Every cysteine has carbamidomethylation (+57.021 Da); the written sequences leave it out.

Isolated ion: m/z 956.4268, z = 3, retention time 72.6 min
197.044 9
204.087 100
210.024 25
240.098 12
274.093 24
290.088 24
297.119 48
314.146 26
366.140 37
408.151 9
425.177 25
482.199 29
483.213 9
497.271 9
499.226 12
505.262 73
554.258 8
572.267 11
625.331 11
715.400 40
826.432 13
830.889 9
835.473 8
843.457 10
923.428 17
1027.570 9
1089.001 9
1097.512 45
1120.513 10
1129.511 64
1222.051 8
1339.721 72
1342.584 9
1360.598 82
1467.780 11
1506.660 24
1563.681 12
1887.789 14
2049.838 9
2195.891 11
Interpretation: (pyro)-QGQQGQPWEGQGQQGQQGFRDM(ox)HQK (0.90)
Elemental formula: C119H175N41O41S
Calculated mass: 2866.2590 Da
Mass error: -0.1 ppm
Backbone bonds with an ion: 6 of 24
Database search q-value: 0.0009
Measured neutral mass: 2866.259 Da
Order not shown by the fragments: Q1-Q3, P7-E9, G10-Q11, G12-K25
Identified fragments:
197.044 9 ?
204.087 100 ?
210.024 25 ?
240.098 12 ?
274.093 24 ?
290.088 24 ?
297.119 48 b3
314.146 26 int. GQQ
366.140 37 ?
408.151 9 b4-NH3
425.177 25 b4
482.199 29 b5
483.213 9 ?
497.271 9 ?
499.226 12 ?
505.262 73 ?
554.258 8 ?
572.267 11 ?
625.331 11 ?
715.400 40 ?
826.432 13 ?
830.889 9 y14 2+
835.473 8 ?
843.457 10 ?
923.428 17 y16 2+
1027.570 9 ?
1089.001 9 ?
1097.512 45 y19-CH4SO 2+
1120.513 10 y19-H2O 2+
1129.511 64 y19 2+
1222.051 8 y21 2+
1339.721 72 ?
1342.584 9 ?
1360.598 82 ?
1467.780 11 ?
1506.660 24 ?
1563.681 12 ?
1887.789 14 ?
2049.838 9 ?
2195.891 11 ?

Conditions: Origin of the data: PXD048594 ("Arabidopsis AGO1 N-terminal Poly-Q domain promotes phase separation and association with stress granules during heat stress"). The origin of the sample is Arabidopsis thaliana. Conditions of this sample: material: seedlings, GFP immunoprecipitate. The protein sample was treated with trypsin for digestion. Instrument for these spectra: Q Exactive Plus.